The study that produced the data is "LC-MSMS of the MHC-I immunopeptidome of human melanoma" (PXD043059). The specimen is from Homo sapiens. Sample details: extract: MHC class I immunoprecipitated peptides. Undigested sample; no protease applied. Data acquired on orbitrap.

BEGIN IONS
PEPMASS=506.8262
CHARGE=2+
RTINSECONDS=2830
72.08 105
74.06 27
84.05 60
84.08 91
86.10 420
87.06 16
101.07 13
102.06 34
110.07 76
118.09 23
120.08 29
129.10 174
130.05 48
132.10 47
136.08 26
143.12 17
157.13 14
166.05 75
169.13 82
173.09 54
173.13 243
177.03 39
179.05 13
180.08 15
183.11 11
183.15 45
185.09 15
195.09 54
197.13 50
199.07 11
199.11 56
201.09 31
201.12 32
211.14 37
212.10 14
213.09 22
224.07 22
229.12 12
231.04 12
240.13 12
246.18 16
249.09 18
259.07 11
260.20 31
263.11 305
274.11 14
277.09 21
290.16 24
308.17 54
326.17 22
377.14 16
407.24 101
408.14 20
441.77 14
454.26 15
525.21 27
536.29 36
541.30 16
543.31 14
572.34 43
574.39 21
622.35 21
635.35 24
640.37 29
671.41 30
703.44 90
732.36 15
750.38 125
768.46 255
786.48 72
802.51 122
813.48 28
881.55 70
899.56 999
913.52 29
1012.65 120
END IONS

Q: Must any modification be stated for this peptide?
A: No, nothing to report.

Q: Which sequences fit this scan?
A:
* IPVEKSVKL (confidence 98%)

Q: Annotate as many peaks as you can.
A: immonium V (72.08), immonium E-H2O (84.05), immonium K-NH3 (84.08), immonium L/I (86.10), immonium E (102.06), y(1) (132.10), a(2) (183.15), b(2) (211.14), y(2) (260.20), int PVE (326.17), y(8)-NH3++ (441.77), int PVEK (454.26), int PVEKS (541.30), y(5) (574.39), y(6) (703.44), y(7) (802.51), b(8) (881.55), y(8) (899.56), p (1012.65)
Likely co-fragmented peptide: HGIVEVDPM(+15.99) (2+, m/z 506.74): y(1) (166.05), b(2) (195.09), y(2) (263.11), b(3) (308.17), b(4) (407.24), b(5) (536.29), b(6) (635.35), b(7) (750.38)